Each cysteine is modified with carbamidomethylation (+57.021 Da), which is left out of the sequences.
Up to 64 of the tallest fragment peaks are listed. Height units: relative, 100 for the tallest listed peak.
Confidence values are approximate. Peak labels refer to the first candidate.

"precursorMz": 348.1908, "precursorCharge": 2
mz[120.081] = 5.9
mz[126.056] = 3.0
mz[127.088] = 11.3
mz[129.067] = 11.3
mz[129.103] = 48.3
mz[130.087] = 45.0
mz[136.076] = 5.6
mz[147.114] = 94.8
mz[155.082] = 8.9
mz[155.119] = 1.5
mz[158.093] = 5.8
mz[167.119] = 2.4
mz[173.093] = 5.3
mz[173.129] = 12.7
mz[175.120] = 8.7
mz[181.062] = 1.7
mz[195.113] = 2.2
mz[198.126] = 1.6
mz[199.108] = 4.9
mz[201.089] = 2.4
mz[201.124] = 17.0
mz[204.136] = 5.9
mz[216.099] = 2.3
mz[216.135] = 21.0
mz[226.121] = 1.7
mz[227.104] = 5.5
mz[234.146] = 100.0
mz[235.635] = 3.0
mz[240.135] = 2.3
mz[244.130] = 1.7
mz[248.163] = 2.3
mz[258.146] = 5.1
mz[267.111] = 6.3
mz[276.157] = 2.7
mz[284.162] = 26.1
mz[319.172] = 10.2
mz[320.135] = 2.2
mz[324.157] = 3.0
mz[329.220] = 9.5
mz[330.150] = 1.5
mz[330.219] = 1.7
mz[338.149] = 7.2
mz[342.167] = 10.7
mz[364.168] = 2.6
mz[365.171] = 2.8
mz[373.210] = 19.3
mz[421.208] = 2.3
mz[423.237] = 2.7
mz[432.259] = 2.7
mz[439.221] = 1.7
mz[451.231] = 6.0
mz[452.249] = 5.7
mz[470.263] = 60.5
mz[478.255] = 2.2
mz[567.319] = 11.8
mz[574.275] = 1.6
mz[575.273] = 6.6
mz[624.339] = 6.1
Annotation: 147.114 [y1 +K] | 276.157 [y2 +E] | 373.210 [y3 +P] | 470.263 [y4 +P] | 235.635 [y4²⁺] | 567.319 [y5 +P] | 284.162 [y5²⁺] | 624.339 [y6 +G] | 129.067 [b2 +AG] | 226.121 [b3 +P] | 129.103 [y1-H2O] | 130.087 [y1-NH3] | 258.146 [y2-H2O] | 452.249 [y4-H2O] | 198.126 [a3] | 127.088 [internal GP-CO] | 155.082 [internal GP] | 167.119 [internal PP-CO] | 195.113 [internal PP] | 199.108 [internal PE-CO] | 227.104 [internal PE] | 324.157 [internal PPE] | 421.208 [internal PPPE]
Best candidate: AGPPPEK
Chance of being right: 99%
Precursor mass error: +3.0 ppm

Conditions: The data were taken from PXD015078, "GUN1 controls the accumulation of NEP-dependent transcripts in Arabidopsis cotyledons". Source organism: Arabidopsis thaliana. Recorded for this sample: strain: Col-0; genotype: wild type; material: seedlings (cotyledons); treatment: none (no lincomycin); time: 6 days after sowing; extract: soluble protein fraction. Digested with trypsin. Instrument = Q Exactive.